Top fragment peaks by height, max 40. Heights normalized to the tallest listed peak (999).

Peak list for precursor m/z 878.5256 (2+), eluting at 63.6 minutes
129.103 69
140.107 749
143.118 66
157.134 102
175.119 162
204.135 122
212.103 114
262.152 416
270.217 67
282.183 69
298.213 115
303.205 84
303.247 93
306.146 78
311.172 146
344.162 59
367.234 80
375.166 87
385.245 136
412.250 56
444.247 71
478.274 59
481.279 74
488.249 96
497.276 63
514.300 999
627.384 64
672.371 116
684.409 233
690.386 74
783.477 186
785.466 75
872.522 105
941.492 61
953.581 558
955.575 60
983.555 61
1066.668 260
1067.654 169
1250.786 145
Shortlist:
* FGTSLK[Propionyl]IGIVGLPNVGK	90%
Theoretical neutral mass: 1755.0295 Da
Error: +4.1 ppm
Explained intensity: 63%
Cleavages seen: 10 of 16
Source protein: Obg-like ATPase 1 (OLA1, Q9NTK5)
Neutral mass: 1755.037 Da
Residues the ladder does not order: F1-T3, S4-L5, G8-I9, P13-N14, G16-K17
Annotation:
y1-H2O 129.103
y2 204.135
PN internal 212.103
LK[Propionyl]-CO internal 270.217
LK[Propionyl] internal 298.213
y3 303.205
b3 306.146
PNV internal 311.172
VGLP internal 367.234
b4-H2O 375.166
SLK[Propionyl] internal 385.245
b5-H2O 488.249
y5-NH3 497.276
y5 514.300
y6 627.384
b6-H2O 672.371
y7 684.409
b6 690.386
y8 783.477
b7-H2O 785.466
y10 953.581
b9-H2O 955.575
y11 1066.668
y12 1250.786

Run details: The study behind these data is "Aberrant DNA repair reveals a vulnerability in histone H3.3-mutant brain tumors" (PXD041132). The sample derives from Homo sapiens. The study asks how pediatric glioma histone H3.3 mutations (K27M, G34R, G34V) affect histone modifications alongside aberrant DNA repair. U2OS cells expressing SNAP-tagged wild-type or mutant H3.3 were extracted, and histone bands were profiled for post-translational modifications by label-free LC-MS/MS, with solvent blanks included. Digested with trypsin. Acquired on Q Exactive HF with HCD.